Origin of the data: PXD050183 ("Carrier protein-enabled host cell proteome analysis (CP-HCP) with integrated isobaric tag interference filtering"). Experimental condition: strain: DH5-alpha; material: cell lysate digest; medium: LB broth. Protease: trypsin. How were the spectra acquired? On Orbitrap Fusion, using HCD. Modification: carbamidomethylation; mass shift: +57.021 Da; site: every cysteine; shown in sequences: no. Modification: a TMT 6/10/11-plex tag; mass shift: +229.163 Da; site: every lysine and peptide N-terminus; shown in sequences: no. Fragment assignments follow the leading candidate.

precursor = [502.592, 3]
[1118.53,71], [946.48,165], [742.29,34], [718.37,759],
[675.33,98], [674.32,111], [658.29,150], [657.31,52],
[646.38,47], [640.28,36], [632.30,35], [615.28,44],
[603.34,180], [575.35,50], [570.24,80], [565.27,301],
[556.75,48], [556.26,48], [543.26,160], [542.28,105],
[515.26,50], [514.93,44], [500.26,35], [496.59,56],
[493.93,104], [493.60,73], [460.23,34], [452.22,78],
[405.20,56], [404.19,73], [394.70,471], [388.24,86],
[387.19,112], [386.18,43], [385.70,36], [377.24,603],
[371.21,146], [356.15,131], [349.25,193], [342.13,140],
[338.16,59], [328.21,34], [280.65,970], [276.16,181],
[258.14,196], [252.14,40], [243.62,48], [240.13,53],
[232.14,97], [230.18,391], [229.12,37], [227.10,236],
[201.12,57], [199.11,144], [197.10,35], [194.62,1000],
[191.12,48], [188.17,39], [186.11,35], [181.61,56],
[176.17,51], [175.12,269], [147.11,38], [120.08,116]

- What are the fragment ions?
  y1 175.12, y3 388.24, y3(2+) 194.62, y4(2+) 252.14, y5(2+) 280.65, y6(2+) 338.16, y7(2+) 394.70, y8(2+) 452.22, y10(2+) 565.27, b4 718.37, b6 946.48, b8 1118.53, y3-17 371.21, y3-17(2+) 186.11, y4-17(2+) 243.62, y5-18 542.28, y5-17 543.26, y6-18 657.31, y6-17 658.29, y7-18(2+) 385.70, y10-18(2+) 556.26, y10-17(2+) 556.75, a3 575.35, parent-18(3+) 496.59, internal PE-28 199.11, internal DL-28 201.12, internal PE 227.10, internal DL 229.12, internal PED 342.13, internal GDGR 386.18, internal PEDLD 570.24, F immonium 120.08

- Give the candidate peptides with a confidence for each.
  FPEDLDGDGRR (prob. 0.99)

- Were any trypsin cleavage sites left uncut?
  1, namely after R10.

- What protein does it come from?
  Trehalose-6-phosphate hydrolase (treC, P28904), residues 211 to 221.